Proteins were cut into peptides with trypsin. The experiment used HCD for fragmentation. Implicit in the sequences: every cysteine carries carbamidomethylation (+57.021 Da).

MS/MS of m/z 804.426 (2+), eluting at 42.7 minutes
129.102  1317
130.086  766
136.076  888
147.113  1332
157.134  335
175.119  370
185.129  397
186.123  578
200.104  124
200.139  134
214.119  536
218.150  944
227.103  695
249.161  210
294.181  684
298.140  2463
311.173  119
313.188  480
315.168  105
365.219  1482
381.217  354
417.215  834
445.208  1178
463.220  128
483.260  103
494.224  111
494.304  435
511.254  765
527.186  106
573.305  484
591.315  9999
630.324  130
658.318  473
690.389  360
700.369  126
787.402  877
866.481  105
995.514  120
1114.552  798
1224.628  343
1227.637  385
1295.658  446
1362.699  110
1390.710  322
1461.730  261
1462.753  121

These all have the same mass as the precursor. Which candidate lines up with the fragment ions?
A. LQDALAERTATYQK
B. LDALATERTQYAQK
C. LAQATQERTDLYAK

C = LAQATQERTDLYAK.

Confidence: secure, 99%
Fragment annotation:
m/z 591.315: y5-H2O
m/z 147.113: y1
m/z 129.102: y1-H2O
m/z 218.150: y2
m/z 136.076: immonium Y
m/z 1114.552: b10
m/z 130.086: y1-NH3
m/z 313.188: b3
m/z 1295.658: y11
m/z 494.304: y4
m/z 185.129: b2
m/z 1227.637: b11
m/z 381.217: y3
m/z 1224.628: y10
m/z 157.134: a2
m/z 1390.710: b12
m/z 1461.730: b13
m/z 200.139: y2-H2O
m/z 463.220: DLYA internal
m/z 200.104: AQ internal
m/z 995.514: y8
m/z 1362.699: a12
m/z 866.481: y7